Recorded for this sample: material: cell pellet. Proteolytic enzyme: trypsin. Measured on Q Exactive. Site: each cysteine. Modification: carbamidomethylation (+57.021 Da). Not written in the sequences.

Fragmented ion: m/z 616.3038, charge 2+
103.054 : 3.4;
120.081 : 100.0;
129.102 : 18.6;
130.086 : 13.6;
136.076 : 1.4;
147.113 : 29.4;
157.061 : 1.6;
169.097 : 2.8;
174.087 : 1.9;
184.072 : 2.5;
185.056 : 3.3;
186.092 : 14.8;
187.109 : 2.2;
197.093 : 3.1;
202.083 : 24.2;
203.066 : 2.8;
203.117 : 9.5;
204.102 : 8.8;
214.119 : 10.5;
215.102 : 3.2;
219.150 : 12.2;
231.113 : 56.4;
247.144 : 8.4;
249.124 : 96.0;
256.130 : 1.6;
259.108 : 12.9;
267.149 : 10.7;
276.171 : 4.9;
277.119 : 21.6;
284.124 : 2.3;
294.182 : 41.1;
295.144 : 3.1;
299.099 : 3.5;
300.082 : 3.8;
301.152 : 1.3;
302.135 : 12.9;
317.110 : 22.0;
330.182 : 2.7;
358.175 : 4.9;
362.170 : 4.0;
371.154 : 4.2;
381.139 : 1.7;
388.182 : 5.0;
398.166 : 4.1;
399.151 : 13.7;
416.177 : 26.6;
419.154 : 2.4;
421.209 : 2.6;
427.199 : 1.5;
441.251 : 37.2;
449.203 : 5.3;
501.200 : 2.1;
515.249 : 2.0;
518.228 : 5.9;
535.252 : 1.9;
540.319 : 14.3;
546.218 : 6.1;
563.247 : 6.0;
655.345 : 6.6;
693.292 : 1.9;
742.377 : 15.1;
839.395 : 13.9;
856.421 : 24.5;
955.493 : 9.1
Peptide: EFVNSDVFFK
Est. probability: 99%
PTMs: none
Molecular formula: C59H82N12O17
Calculated monoisotopic mass: 1230.5921 Da
Matched intensity: 79%
Backbone bonds with an ion: 8 of 9
Marked peaks:
* 120.081 = imm F
* 249.124 = a2
* 294.182 = y2
* 441.251 = y3
* 147.113 = y1
* 416.177 = internal-VNSD
* 856.421 = y7
* 202.083 = internal-NS
* 317.110 = internal-NSD
* 277.119 = b2
* 129.102 = y1-H2O
* 742.377 = y6
* 540.319 = y4
* 839.395 = y7-NH3
* 130.086 = y1-NH3
* 259.108 = b2-H2O
* 302.135 = internal-SDV
* 219.150 = internal-FV-CO
* 267.149 = internal-FF-CO
* 214.119 = internal-VN
* 955.493 = y8
* 247.144 = internal-FV
* 655.345 = y5
* 449.203 = internal-SDVF
* 358.175 = b3-H2O
* 276.171 = y2-H2O
* 362.170 = internal-DVF
* 299.099 = internal-NSD-H2O
* 185.056 = internal-SD-H2O
* 215.102 = internal-DV
* 295.144 = internal-FF
* 203.066 = internal-SD
* 184.072 = internal-NS-H2O
* 284.124 = internal-SDV-H2O
* 187.109 = internal-DV-CO
* 174.087 = internal-NS-CO
* 301.152 = internal-VNS